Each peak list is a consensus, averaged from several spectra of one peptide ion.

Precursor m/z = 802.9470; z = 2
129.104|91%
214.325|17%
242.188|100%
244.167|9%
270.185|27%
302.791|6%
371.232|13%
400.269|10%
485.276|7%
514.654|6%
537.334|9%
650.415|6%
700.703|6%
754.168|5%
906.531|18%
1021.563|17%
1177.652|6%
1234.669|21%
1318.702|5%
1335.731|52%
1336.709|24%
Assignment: (cam)-VLTGGVDANALHRPK (99%)
PTMs: carbamidomethylation on the N-terminus; Formula: C69H117N23O21; Monoisotopic mass: 1603.8794 Da; Intensity explained: 86%; Protein match: Transcription termination factor Rho (rho, P0AG30)
Annotated peaks: a2 at 242.188; a1 at 129.104; y13 at 1335.731; b2 at 270.185; y12 at 1234.669; y8 at 906.531; y9 at 1021.563; b3 at 371.232; y3 at 400.269; y4 at 537.334; y2 at 244.167; b5 at 485.276; y11 at 1177.652; y5 at 650.415; y13-NH3 at 1318.702

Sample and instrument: Species: Escherichia coli. Fragmentation mode: HCD.